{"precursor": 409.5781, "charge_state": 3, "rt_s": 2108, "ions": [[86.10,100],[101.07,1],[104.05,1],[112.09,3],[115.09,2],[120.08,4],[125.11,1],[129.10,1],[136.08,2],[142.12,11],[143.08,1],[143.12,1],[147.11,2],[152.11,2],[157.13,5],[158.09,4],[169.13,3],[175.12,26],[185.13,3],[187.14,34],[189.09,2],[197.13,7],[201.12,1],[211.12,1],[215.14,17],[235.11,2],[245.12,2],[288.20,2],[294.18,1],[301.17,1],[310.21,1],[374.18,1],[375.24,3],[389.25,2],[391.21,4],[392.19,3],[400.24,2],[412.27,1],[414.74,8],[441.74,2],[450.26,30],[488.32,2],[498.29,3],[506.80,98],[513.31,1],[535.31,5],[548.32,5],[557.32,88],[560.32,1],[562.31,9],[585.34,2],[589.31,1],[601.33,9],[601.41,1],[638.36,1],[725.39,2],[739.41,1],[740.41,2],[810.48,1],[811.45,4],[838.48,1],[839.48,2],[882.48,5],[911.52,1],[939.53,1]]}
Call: ITLAARPESLR (confidence 99%)
Modified residues: none
Molecular formula: C53H95N17O16
Calculated monoisotopic mass: 1225.7143 Da
Error: -1.5 ppm
Protein match: ABC transporter related protein (Pden_0832, A1B0A0)
Residues: 270-280
Organism: Paracoccus denitrificans
Precursor neutral mass: 1225.712 Da
Order not shown by the fragments: A5-R6, P7-E8
Assignments: y1 (175.12) | y2 (288.20) | y3 (375.24) | y5 (601.33) | y5²⁺ (301.17) | y7²⁺ (414.74) | y8²⁺ (450.26) | y9²⁺ (506.80) | y10²⁺ (557.32) | b2 (215.14) | b9 (939.53) | y1-NH3 (158.09) | y6-H2O (739.41) | y6-NH3 (740.41) | y7-NH3 (811.45) | y8-NH3 (882.48) | y8-NH3²⁺ (441.74) | y9-NH3²⁺ (498.29) | y10-H2O²⁺ (548.32) | b2-H2O (197.13) | b3-H2O (310.21) | a2 (187.14) | int(AA-CO) (115.09) | int(AA) (143.08) | int(LA-CO) (157.13) | int(LA) (185.13) | int(SL) (201.12) | int(LAAR) (412.27) | imm. L/I (86.10) | imm. R-NH3 (112.09)

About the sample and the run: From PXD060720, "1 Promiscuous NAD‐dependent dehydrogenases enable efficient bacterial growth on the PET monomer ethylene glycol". Species sampled: Paracoccus denitrificans SD1. Conditions of this sample: material: cells. Digestion was done with trypsin. Mass spectrometer Orbitrap Exploris 480, fragmentation HCD.